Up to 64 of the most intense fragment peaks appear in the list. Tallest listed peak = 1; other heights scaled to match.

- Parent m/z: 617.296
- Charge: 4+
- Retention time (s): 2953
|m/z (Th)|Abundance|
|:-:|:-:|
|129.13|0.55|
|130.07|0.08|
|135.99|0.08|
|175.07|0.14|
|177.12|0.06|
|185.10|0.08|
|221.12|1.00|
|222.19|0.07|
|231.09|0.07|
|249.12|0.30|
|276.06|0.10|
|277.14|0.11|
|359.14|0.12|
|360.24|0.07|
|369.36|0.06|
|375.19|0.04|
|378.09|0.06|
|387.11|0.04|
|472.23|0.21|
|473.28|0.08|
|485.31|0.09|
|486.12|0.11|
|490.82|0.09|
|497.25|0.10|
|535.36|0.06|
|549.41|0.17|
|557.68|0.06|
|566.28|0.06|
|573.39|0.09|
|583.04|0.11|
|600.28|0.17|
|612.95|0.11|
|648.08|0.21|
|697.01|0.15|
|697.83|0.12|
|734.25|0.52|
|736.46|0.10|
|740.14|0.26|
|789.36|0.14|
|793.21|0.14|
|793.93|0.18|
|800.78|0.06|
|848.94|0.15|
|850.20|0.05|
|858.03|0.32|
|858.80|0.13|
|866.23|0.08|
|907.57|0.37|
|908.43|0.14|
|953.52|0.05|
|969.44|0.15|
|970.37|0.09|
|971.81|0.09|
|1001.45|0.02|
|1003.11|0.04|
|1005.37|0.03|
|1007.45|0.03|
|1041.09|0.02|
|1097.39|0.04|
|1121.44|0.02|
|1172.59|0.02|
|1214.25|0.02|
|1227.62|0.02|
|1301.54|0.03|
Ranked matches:
* TFEFKVEDDEEKCEHQLALR, near certain, 99%
Modified residues: none
Elemental formula: C107H164N28O37S
Share of listed intensity explained: 65%
Observed mass: 2465.155 Da
Order taken from the database: D9-E11, A18-L19
Ion assignments: 175.07 [y1] | 221.12 [a2] | 231.09 [b2-H2O] | 249.12 [b2] | 359.14 [y3] | 369.36 [y6^2+] | 378.09 [b3] | 472.23 [y4] | 473.28 [y4 isotope] | 485.31 [y8^2+] | 490.82 [y12^3+] | 497.25 [a4] | 549.41 [y9^2+] | 600.28 [y5] | 612.95 [p-H2O^4+] | 648.08 [y16^3+] | 697.01 [y17^3+] | 734.25 [b6-H2O or y18-H2O^3+] | 740.14 [y18^3+ or b12-H2O^2+] | 789.36 [y19^3+] | 793.21 [y13^2+] | 800.78 [b13^2+] | 848.94 [y14-H2O^2+] | 858.03 [y14^2+] | 907.57 [y15^2+] | 969.44 [y8] | 970.37 [y8 isotope] | 971.81 [y16^2+] | 1097.39 [y9]

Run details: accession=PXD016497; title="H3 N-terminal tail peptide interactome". Sample source (organism): Xenopus laevis. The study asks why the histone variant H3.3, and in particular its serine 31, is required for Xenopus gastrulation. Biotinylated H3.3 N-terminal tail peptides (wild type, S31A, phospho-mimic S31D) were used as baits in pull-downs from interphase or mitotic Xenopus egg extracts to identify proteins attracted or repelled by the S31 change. Experimental condition: material: egg extract; extract: biotinylated H3.3 N-terminal tail peptide pull-down, streptavidin beads. For digestion, trypsin was used. Acquisition details: instrument Orbitrap Fusion, fragmentation HCD. MS2 resolution: low (0.5 m/z tolerance).